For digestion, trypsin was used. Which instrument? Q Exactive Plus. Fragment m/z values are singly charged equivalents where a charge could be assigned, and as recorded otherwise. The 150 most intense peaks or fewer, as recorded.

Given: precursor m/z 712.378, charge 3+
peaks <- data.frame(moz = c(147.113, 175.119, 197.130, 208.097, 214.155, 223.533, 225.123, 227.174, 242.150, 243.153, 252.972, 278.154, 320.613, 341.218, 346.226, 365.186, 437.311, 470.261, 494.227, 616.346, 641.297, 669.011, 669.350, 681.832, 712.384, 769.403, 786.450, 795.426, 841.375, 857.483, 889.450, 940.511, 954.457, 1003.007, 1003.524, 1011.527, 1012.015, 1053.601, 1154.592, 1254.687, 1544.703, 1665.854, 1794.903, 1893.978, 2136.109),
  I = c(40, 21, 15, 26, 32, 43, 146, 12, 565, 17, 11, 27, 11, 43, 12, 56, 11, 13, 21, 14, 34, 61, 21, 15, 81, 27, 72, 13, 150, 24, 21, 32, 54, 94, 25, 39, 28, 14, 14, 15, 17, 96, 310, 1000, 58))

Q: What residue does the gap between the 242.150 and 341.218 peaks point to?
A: The distance between the peaks is 99.068, which fits the residue mass of valine (V), 99.068.

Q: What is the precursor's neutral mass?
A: From (m/z − 1.00728) × 3 we get 2134.112 Da.

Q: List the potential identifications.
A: LQVEQAIRDKIAEFESMK
Conf.: 0.99

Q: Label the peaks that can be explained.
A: 147.113 y1+, 278.154 y2+, 365.186 y3+, 494.227 y4+, 641.297 y5+, 841.375 y7+, 954.457 y8+, 769.403 y13++, 1665.854 y14+, 1794.903 y15+, 1893.978 y16+, 1011.527 y17++, 242.150 b2+, 341.218 b3+, 470.261 b4+, 889.450 y15-NH3++, 1003.007 y17-NH3++, 225.123 b2-NH3+, 214.155 a2+, 243.153 b2+ M+1

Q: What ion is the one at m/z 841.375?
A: Ion y7+ is the peak at m/z 841.375: the last 7 residues (AEFESMK), charge 1+.

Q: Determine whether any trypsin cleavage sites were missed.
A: It contains 2, located after R8 and K10.

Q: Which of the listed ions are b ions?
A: b2, b3 and b4.

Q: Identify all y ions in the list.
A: y1, y2, y3, y4, y5, y7, y8, y13, y14, y15, y16 and y17.